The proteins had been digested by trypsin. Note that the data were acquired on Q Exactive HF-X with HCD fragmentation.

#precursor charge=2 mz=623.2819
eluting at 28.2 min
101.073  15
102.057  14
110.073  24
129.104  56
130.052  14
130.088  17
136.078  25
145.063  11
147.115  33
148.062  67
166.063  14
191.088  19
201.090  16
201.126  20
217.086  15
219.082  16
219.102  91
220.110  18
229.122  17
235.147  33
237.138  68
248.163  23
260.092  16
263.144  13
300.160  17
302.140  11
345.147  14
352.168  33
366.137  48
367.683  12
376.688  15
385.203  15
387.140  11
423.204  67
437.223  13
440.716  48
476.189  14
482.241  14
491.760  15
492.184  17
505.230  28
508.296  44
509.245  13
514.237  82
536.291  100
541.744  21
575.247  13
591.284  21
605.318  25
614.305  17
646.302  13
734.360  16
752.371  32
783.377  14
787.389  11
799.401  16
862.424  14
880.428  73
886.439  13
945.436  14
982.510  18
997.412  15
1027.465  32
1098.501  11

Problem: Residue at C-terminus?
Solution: Glutamate, symbol E.

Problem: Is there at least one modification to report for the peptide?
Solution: Modified: yes (oxidation on M9).

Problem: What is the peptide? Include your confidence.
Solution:
  VHDAISEQM[Oxidation]AE - secure

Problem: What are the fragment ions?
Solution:
536.291 b5
219.102 y2
514.237 b9^2+
880.428 b8
237.138 b2
148.062 y1
423.204 b4
440.716 b8^2+
366.137 y3
508.296 a5
352.168 b3
1027.465 b9
752.371 b7
505.230 b9-H2O^2+
605.318 b6-H2O
110.073 H immonium
591.284 p-CH4SO^2+
201.126 int(IS)
191.088 int(M[Oxidation]A-CO)
300.160 int(DAI)
492.184 int(SEQM[Oxidation])
734.360 b7-H2O
219.082 int(M[Oxidation]A)
201.090 y2-H2O
101.073 Q immonium
376.688 b7^2+
217.086 int(SE)
476.189 y4-H2O
945.436 y9-CH4SO
102.057 E immonium
345.147 int(SEQ)
130.052 y1-H2O
862.424 b8-H2O
437.223 int(HDAI)
367.683 b7-H2O^2+
1098.501 b10
302.140 y3-CH4SO

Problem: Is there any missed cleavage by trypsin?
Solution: The peptide contains none.

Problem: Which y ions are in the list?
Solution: y1, y2 and y3.

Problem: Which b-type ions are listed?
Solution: b2, b3, b4, b5, b7, b8, b9 and b10.

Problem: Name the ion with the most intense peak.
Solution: The ion observed at m/z 536.291 is b5. It represents the first 5 residues (VHDAI), charge 1+.